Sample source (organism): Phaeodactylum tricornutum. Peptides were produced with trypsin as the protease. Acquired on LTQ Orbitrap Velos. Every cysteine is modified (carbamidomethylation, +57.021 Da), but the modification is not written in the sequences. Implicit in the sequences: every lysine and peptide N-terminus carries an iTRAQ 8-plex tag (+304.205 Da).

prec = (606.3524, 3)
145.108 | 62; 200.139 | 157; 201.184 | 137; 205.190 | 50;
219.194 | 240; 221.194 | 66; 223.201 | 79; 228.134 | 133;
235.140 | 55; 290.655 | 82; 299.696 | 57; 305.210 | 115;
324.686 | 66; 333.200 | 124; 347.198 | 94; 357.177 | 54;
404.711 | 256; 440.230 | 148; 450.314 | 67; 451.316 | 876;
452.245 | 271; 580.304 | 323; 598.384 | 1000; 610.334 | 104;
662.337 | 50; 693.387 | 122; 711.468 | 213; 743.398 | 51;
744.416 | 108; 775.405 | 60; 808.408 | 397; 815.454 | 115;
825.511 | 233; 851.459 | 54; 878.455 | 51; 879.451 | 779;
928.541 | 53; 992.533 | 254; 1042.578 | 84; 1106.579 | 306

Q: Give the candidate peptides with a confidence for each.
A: M(+15.99)QIDALNLFK, probability 99%

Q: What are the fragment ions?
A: 200.139: LN-CO internal | 228.134: LN internal | 299.696: y2++ | 305.210: cleaved tag | 357.177: QID internal | 451.316: y1 | 452.245: b1 | 580.304: b2 | 598.384: y2 | 693.387: b3 | 711.468: y3 | 744.416: b4-CH4SO | 808.408: b4 | 815.454: b5-CH4SO | 825.511: y4 | 851.459: a5 | 879.451: b5 | 928.541: b6-CH4SO | 992.533: b6 | 1042.578: b7-CH4SO | 1106.579: b7

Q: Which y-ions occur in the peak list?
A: y1, y2, y3 and y4.

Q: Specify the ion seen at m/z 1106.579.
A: That's b7 at m/z 1106.579, in other words the first 7 residues (MQIDALN), charge 1+.